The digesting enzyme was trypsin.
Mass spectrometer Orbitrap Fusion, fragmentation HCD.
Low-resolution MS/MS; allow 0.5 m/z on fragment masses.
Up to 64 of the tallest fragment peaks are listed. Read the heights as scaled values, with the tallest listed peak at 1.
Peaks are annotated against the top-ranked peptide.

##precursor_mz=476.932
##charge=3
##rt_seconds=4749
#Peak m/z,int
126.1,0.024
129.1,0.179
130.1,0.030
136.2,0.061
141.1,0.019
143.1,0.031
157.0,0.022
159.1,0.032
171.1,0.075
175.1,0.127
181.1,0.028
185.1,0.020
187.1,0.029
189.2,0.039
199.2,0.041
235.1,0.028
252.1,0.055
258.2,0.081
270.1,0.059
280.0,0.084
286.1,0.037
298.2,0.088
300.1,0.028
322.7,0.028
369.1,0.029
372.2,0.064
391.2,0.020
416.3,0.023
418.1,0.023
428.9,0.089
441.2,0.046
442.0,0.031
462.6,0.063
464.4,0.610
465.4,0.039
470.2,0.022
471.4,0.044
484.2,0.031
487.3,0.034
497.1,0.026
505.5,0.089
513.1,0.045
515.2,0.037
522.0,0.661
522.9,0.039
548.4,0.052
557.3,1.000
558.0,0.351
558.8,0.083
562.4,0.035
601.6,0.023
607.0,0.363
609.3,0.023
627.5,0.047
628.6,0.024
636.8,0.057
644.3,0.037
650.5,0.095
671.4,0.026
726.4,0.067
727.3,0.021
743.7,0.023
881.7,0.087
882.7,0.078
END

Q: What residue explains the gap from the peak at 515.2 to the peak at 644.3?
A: The interval measures 129.1 and matches glutamate (E), residue mass 129.0.

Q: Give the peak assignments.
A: y1 (175.1), a2 (189.2), y4++ (258.2), b3-H2O (298.2), y7++ (428.9), y8++ (464.4), y4 (515.2), y9++ (522.0), y10++ (557.3), y11++ (607.0), y5 (644.3), y12++ (650.5)

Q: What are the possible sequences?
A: ESVADALVEALRR
Reliability: 0.99

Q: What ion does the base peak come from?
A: The signal at m/z 557.3 is annotated y10++: the last 10 residues (ADALVEALRR), charge 2+.

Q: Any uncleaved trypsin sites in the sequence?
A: Missed cleavages: 1; C-terminal to R12.

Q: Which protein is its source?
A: Glutamine--fructose-6-phosphate aminotransferase [isomerizing] (glmS, A0AAX3WDS7), residues 11 to 23.

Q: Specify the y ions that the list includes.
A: y1, y4, y5, y7, y8, y9, y10, y11 and y12.